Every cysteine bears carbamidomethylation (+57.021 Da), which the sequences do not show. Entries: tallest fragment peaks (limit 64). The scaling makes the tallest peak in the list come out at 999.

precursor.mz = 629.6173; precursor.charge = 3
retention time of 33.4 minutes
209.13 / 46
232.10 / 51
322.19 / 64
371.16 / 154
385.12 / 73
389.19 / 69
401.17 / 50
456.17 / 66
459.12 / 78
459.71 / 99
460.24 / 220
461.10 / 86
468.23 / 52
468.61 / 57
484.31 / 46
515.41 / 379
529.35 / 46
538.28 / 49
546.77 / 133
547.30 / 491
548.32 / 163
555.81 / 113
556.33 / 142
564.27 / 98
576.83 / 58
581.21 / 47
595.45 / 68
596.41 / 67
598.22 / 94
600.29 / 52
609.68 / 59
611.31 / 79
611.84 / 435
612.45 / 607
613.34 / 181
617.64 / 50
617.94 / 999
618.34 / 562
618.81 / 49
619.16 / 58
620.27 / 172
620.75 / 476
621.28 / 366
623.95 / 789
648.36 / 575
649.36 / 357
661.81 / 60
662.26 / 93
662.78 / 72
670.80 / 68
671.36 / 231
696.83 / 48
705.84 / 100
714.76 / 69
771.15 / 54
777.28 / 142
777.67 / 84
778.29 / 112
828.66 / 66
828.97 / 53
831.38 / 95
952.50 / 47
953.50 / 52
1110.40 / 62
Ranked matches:
1) AHLLEDGTDGTETSNNGR (0.99)
PTMs: none
Formula: C74H119N25O33
Mass error: -5.4 ppm
Explained intensity: 35%
Bonds covered: 9 of 17
Source protein: UDP-galactose transporter (AB1Y20_014910, A0AB34JZ10)
Organism: Prymnesium parvum
Measured neutral mass: 1885.830 Da
Stretches of unproven order: A1-H2, L4-E5, D6-D9, G10-T11, G17-R18
What each peak is:
209.13 / 46 [b2+]
232.10 / 51 [y2+]
322.19 / 64 [b3+]
371.16 / 154 [?]
385.12 / 73 [?]
389.19 / 69 [y7++]
401.17 / 50 [?]
456.17 / 66 [?]
459.12 / 78 [?]
459.71 / 99 [?]
460.24 / 220 [y4+]
461.10 / 86 [y4+ 13C]
468.23 / 52 [?]
468.61 / 57 [?]
484.31 / 46 [?]
515.41 / 379 [?]
529.35 / 46 [?]
538.28 / 49 [?]
546.77 / 133 [b11-H2O++]
547.30 / 491 [y5+]
548.32 / 163 [y5+ 13C]
555.81 / 113 [b11++]
556.33 / 142 [?]
564.27 / 98 [b5+]
576.83 / 58 [?]
581.21 / 47 [?]
595.45 / 68 [?]
596.41 / 67 [?]
598.22 / 94 [?]
600.29 / 52 [?]
609.68 / 59 [?]
611.31 / 79 [?]
611.84 / 435 [?]
612.45 / 607 [?]
613.34 / 181 [?]
617.64 / 50 [?]
617.94 / 999 [?]
618.34 / 562 [?]
618.81 / 49 [?]
619.16 / 58 [?]
620.27 / 172 [?]
620.75 / 476 [b12++]
621.28 / 366 [?]
623.95 / 789 [precursor-H2O+++]
648.36 / 575 [y6+]
649.36 / 357 [?]
661.81 / 60 [?]
662.26 / 93 [?]
662.78 / 72 [?]
670.80 / 68 [b13++]
671.36 / 231 [?]
696.83 / 48 [?]
705.84 / 100 [?]
714.76 / 69 [?]
771.15 / 54 [?]
777.28 / 142 [y7+]
777.67 / 84 [?]
778.29 / 112 [?]
828.66 / 66 [?]
828.97 / 53 [?]
831.38 / 95 [?]
952.50 / 47 [b9+]
953.50 / 52 [?]
1110.40 / 62 [b11+]

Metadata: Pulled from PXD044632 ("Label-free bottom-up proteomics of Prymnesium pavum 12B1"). Sample from Prymnesium parvum. The sample was digested using trypsin. Fragmentation by CID; spectra measured on Orbitrap Fusion. Low-resolution MS/MS; allow 0.5 m/z on fragment masses.